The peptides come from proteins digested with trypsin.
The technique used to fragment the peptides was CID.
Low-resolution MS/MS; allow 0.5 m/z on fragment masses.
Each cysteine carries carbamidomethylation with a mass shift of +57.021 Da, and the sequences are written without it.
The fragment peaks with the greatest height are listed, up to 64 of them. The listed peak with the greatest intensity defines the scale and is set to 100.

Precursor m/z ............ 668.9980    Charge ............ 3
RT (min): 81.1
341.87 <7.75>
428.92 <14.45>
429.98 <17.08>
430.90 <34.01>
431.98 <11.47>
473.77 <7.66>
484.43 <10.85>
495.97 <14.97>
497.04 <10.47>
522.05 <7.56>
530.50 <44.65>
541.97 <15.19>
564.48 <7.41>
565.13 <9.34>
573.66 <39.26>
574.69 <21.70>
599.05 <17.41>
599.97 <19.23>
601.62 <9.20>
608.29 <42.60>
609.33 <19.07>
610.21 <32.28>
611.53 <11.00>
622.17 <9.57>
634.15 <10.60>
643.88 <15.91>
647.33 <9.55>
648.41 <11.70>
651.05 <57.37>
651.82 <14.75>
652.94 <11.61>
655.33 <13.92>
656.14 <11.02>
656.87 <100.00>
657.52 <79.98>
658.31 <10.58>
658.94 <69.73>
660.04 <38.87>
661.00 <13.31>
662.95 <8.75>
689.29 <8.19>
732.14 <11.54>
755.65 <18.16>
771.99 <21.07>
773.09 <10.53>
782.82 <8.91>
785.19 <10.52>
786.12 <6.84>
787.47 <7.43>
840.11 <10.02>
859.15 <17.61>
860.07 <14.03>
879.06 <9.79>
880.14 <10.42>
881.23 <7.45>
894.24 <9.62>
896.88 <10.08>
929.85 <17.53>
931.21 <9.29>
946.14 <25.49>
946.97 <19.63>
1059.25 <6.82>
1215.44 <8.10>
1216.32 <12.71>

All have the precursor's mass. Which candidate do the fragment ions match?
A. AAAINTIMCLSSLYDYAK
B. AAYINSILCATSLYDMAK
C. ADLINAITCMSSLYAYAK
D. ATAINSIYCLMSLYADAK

Option: A; peptide: AAAINTIMCLSSLYDYAK. Per candidate, the matched b and y ions number 17 for A, 0 for B, 1 for C and 1 for D.

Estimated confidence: almost certain, 99%
Ion assignments: 658.94 is y5, 530.50 is y9^2 or b10^2, 608.29 is b12-H2O^2, 573.66 is b11^2, 660.04 is y5 13C, 610.21 is y10^2, 946.14 is y8 or b9, 771.99 is y6, 859.15 is y7, 929.85 is b17^2, 429.98 is y7^2, 541.97 is b6, 495.97 is y4, 732.14 is y12^2, 773.09 is y6 13C, 840.11 is y14^2, 894.24 is b16^2, 782.82 is y13^2, 662.95 is prec-H2O^3, 564.48 is b11-H2O^2